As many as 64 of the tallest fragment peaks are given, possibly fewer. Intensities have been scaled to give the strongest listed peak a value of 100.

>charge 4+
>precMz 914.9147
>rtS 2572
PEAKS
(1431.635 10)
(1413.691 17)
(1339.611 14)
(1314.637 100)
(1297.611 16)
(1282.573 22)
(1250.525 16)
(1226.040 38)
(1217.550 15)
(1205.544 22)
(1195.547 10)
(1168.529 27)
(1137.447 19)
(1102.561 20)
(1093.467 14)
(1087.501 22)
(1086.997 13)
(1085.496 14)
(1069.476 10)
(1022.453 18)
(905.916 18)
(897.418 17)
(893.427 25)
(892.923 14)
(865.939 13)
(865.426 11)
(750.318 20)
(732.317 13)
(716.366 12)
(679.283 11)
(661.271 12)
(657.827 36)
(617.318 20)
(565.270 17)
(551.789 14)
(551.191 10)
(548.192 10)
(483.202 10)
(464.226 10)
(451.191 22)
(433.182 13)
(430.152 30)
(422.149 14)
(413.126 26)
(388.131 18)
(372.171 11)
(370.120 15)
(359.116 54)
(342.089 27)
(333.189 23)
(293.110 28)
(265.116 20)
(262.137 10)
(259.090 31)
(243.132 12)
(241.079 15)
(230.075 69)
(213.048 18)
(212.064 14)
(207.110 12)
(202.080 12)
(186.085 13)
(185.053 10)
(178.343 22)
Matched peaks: 617.318 y6; 1102.561 y11; 551.789 y11(2+); 1314.637 y13 +PD; 657.827 y13(2+); 1086.997 y20(2+); 1168.529 y21(2+) +Y; 1226.040 y22(2+) +D; 1282.573 y23(2+) +L; 230.075 b2 +DN; 359.116 b3 +E; 430.152 b4 +A; 1297.611 y13-17; 212.064 b2-18; 213.048 b2-17; 342.089 b3-17; 413.126 b4-17; 202.080 a2; 370.120 internal EEE-18; 372.171 internal EEL; 388.131 internal EEE; 422.149 internal YEE; 551.191 internal YEEE; 1087.501 y20(2+) iso1
What it could be:
1. DNEAYEEELLDYEEEDEKVPDSGNKVNGEAVK (fairly high)
PTMs: none
Calculated monoisotopic mass: 3655.6173 Da
Matched intensity: 51%
Residues whose order the peaks leave open: D1-N2, Y5-L9, E13-V19, P20-D21, S22-V26, N27-K32

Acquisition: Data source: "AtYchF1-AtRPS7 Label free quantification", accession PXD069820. The sample is from Arabidopsis thaliana. Sample details: material: whole seedlings; time: 11 days old. For digestion, trypsin was used. Instrument: Orbitrap Fusion Lumos (fragmentation by HCD).